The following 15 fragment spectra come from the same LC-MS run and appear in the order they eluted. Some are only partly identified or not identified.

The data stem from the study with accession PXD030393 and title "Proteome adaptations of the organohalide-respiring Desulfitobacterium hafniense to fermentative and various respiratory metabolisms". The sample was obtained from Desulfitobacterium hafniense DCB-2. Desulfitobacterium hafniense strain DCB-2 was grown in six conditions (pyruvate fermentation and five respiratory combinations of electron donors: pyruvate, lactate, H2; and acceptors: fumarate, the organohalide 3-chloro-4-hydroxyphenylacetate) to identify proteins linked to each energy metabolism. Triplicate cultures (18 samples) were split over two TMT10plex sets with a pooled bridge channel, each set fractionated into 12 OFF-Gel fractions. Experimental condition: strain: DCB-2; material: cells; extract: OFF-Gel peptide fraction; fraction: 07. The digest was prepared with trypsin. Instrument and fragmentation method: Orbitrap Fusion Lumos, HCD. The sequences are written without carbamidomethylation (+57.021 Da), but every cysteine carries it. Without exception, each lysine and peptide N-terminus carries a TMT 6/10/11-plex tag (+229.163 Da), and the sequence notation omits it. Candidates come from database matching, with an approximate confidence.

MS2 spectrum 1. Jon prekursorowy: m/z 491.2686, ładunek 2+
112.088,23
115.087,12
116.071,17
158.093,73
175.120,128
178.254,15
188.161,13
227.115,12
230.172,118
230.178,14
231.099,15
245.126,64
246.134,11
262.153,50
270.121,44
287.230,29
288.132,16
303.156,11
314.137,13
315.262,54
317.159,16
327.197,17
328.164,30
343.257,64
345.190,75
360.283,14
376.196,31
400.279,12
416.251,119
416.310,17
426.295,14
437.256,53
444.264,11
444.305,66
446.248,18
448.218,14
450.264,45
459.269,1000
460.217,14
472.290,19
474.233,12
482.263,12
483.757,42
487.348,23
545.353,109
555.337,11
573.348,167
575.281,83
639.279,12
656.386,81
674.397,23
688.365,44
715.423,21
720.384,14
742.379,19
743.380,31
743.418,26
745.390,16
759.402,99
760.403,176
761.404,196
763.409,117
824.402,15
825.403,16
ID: not identified
Precursor neutral mass: 980.523 Da

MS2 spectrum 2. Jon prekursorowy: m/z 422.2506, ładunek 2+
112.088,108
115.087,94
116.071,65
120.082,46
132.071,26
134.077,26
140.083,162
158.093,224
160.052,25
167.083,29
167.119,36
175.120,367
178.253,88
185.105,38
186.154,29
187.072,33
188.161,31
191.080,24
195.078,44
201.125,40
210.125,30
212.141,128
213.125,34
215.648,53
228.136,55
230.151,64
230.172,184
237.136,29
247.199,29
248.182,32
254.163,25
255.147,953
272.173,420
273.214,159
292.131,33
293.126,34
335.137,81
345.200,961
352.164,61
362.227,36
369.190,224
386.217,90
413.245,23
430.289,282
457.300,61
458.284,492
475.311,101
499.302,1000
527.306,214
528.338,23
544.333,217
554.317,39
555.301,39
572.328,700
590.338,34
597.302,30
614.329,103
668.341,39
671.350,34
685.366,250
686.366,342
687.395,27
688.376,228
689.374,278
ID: no reliable match
Precursor neutral mass: 842.487 Da

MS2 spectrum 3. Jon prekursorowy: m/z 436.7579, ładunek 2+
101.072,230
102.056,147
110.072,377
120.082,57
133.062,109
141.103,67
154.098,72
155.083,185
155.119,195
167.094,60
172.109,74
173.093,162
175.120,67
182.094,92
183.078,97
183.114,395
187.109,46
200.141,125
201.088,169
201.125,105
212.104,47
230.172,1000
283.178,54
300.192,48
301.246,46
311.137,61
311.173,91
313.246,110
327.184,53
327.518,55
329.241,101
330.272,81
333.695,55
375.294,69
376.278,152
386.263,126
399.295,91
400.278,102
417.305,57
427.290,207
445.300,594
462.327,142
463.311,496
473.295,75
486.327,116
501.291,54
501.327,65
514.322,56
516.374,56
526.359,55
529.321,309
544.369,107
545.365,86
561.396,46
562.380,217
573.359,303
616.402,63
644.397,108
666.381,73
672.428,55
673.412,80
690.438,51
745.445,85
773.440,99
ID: not identified
Precursor neutral mass: 871.501 Da

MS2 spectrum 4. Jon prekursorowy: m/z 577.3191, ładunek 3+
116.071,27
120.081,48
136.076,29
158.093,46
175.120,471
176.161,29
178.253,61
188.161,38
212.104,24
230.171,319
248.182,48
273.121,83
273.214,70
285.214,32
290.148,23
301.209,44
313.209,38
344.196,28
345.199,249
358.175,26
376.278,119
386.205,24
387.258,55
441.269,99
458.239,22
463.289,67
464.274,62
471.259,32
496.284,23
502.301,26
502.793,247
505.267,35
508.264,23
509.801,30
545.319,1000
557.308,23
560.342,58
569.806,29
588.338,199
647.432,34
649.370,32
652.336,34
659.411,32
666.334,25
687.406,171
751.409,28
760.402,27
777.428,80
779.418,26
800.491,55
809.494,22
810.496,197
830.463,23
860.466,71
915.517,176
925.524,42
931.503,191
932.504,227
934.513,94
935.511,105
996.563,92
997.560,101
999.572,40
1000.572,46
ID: unassigned
Precursor neutral mass: 1728.935 Da

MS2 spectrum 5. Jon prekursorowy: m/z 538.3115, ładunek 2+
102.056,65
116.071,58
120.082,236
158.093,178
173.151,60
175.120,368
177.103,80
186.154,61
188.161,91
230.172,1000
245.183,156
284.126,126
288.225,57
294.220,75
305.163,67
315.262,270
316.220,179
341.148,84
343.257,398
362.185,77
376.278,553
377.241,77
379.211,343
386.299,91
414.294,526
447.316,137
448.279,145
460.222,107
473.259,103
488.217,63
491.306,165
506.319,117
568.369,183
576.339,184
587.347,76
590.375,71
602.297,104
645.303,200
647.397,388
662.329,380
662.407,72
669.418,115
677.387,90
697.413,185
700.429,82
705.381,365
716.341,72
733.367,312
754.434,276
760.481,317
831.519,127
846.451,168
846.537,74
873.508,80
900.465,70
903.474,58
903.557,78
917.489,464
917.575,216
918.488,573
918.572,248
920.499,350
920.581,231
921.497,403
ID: LAPGEGFR, 85%; another sequence or form, 15%
Modified residues: only the fixed ones | Molecular formula: C46[13C]4H79N12[15N]O13 | Protein's organism: Desulfitobacterium hafniense | Precursor neutral mass: 1074.608 Da
Fragment assignments: 102.056 [immonium E] | 120.082 [immonium F] | 158.093 [y1-NH3] | 175.120 [y1] | 230.172 [tag ion] | 284.126 [PGE internal] | 305.163 [y2-NH3] | 315.262 [a1] | 341.148 [PGEG internal] | 343.257 [b1] | 362.185 [y3-NH3] | 379.211 [y3] | 386.299 [a2] | 414.294 [b2] | 488.217 [PGEGF internal] | 568.369 [b4] | 645.303 [y6-NH3] | 662.329 [y6] | 669.418 [a5] | 697.413 [b5] | 716.341 [y7-NH3] | 733.367 [y7] | 754.434 [b6]

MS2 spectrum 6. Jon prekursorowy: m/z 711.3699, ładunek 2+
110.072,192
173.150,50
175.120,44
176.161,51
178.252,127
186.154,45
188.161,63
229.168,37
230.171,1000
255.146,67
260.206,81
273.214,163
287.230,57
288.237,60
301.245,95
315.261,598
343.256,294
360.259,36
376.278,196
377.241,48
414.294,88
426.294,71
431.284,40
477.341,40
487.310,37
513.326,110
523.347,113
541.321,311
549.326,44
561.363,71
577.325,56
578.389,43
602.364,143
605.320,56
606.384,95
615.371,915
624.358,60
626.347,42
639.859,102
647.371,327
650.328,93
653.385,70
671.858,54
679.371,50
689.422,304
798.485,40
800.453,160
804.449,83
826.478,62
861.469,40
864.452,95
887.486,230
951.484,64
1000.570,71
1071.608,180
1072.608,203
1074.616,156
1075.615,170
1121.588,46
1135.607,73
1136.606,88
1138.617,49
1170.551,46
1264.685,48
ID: no peptide assigned
Precursor neutral mass: 1420.725 Da

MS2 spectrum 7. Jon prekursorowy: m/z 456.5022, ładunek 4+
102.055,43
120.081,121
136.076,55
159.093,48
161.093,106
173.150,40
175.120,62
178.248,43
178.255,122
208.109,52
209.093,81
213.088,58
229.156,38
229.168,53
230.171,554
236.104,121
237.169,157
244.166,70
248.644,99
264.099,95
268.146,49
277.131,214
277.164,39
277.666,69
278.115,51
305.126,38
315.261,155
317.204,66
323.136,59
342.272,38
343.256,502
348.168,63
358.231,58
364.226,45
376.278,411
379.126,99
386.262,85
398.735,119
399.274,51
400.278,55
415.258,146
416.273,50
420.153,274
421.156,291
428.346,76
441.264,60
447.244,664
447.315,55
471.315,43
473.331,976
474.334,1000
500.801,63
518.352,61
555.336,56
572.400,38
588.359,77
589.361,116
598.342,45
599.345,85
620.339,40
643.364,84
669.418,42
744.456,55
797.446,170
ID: unidentified
Precursor neutral mass: 1821.980 Da

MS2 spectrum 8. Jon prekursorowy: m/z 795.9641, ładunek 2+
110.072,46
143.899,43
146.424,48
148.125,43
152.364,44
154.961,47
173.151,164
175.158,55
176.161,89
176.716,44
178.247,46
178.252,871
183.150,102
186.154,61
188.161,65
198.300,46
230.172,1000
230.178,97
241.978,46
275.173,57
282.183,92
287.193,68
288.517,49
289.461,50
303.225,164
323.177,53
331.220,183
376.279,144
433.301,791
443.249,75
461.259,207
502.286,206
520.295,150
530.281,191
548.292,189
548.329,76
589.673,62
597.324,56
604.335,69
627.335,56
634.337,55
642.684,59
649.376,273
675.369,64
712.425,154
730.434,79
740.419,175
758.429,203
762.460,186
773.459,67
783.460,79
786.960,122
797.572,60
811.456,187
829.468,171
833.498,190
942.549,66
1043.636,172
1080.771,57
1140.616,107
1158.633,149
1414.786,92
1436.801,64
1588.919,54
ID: unassigned
Precursor neutral mass: 1589.914 Da

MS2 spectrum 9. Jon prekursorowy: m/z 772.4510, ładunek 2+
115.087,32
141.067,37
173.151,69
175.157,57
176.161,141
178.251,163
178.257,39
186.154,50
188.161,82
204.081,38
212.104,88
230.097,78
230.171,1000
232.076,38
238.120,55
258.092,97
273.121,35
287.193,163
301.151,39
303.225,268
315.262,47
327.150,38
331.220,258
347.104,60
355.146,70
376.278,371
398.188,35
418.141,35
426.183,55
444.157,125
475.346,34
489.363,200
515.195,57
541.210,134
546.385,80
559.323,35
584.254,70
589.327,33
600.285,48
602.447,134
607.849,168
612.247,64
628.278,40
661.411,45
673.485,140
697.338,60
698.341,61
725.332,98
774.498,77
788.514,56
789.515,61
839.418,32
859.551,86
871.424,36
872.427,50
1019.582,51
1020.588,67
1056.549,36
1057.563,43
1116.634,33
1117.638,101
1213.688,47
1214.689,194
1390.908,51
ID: TPPCADALIK, 99%
Modified residues: only the fixed ones | Molecular formula: C63[13C]8H120N14[15N]2O19S | Protein's organism: Desulfitobacterium hafniense | Precursor neutral mass: 1542.887 Da
Fragment assignments: 230.171 [tag ion] | 303.225 [a1] | 331.220 [b1] | 347.104 [CAD internal] | 355.146 [PPC internal] | 376.278 [y1] | 418.141 [CADA internal] | 426.183 [PPCA internal] | 444.157 [PCAD internal] | 489.363 [y2] | 515.195 [PCADA internal] | 541.210 [PPCAD internal] | 602.447 [y3] | 612.247 [PPCADA internal] | 628.278 [PCADAL internal] | 673.485 [y4] | 788.514 [y5] | 859.551 [y6] | 871.424 [b6] | 1019.582 [y7] | 1116.634 [y8] | 1213.688 [y9]

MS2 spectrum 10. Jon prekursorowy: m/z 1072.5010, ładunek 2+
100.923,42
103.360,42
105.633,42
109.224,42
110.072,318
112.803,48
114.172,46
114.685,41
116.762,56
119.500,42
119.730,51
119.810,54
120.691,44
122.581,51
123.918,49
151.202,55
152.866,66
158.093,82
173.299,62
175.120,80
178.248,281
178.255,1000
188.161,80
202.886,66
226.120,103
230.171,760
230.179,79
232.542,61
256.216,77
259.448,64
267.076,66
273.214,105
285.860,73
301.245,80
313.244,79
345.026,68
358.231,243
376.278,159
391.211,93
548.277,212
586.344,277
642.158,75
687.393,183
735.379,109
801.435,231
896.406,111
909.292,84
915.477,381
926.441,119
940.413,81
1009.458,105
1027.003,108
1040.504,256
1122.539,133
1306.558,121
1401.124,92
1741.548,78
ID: no confident match
Precursor neutral mass: 2142.987 Da

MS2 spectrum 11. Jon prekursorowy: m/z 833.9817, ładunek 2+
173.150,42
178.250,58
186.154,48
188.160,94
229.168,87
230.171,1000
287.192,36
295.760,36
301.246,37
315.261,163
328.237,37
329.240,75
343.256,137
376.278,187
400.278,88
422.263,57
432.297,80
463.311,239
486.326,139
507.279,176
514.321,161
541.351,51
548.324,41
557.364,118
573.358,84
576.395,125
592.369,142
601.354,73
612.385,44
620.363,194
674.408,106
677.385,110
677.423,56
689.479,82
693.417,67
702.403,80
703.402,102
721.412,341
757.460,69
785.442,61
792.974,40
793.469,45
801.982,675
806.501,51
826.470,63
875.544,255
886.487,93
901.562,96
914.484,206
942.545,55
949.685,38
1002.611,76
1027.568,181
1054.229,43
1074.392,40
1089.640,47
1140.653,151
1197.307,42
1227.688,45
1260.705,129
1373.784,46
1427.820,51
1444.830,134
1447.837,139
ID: IGNSTM[Oxidation]ELLSK, 99%
Modified residues: oxidation on M6 | Molecular formula: C66[13C]8H129N15[15N]2O23S | Protein's organism: Desulfitobacterium hafniense | Precursor neutral mass: 1665.949 Da
Fragment assignments: 230.171 [tag ion] | 315.261 [a1] | 343.256 [b1] | 376.278 [y1] | 400.278 [b2] | 463.311 [y2] | 486.326 [a3] | 514.321 [b3] | 573.358 [a4] | 576.395 [y3] | 601.354 [b4] | 674.408 [a5] | 689.479 [y4] | 702.403 [b5] | 785.442 [b6-CH4SO] | 801.982 [precursor-CH4SO++] | 901.562 [y6-CH4SO] | 914.484 [b7-CH4SO] | 1002.611 [y7-CH4SO] | 1027.568 [b8-CH4SO] | 1089.640 [y8-CH4SO] | 1140.653 [b9-CH4SO] | 1227.688 [b10-CH4SO] | 1260.705 [y10-CH4SO]

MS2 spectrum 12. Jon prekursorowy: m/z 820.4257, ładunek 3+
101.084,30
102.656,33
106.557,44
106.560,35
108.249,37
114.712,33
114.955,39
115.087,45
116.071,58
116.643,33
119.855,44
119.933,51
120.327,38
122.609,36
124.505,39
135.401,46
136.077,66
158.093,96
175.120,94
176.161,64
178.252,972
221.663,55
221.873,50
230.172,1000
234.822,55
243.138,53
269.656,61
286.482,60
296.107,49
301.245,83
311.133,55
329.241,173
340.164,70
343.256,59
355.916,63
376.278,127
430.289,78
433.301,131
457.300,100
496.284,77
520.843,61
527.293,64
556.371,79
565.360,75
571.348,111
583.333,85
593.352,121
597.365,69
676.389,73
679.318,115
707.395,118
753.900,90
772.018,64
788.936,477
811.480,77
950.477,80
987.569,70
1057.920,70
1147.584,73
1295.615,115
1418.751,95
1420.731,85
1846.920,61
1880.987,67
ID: no confident match
Precursor neutral mass: 2458.255 Da

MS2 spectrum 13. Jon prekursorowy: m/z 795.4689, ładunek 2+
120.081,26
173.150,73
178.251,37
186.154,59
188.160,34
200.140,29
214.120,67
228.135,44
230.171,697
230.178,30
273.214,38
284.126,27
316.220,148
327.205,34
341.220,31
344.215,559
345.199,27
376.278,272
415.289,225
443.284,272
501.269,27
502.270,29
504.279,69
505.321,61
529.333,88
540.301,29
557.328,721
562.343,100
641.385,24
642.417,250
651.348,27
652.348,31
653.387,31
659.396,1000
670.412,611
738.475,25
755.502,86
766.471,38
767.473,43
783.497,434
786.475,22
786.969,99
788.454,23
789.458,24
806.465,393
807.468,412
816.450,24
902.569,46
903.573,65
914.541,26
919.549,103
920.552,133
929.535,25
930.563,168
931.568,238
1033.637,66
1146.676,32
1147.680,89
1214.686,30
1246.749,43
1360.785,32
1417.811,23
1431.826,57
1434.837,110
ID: no reliable match
Precursor neutral mass: 1588.923 Da

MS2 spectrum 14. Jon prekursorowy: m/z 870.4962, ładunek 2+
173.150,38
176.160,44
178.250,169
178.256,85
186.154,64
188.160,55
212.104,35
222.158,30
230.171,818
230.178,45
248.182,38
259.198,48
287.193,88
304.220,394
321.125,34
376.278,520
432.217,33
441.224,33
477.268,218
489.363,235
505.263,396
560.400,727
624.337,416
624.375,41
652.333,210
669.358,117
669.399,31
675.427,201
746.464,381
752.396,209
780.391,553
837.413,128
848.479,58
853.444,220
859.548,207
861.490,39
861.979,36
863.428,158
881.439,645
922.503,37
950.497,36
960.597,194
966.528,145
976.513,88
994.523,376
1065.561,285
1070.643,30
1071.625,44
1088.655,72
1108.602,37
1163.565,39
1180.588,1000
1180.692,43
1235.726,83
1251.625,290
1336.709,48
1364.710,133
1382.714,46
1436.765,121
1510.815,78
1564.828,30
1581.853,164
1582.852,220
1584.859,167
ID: unidentified
Precursor neutral mass: 1738.978 Da

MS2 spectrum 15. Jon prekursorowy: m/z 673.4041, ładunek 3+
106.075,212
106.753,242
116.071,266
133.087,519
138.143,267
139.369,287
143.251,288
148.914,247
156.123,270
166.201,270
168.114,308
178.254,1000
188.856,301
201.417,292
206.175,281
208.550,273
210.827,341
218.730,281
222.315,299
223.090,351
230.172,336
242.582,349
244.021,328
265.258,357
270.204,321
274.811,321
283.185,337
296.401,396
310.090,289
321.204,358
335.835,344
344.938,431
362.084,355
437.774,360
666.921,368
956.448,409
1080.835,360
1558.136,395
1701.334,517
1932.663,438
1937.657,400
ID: no peptide assigned
Precursor neutral mass: 2017.190 Da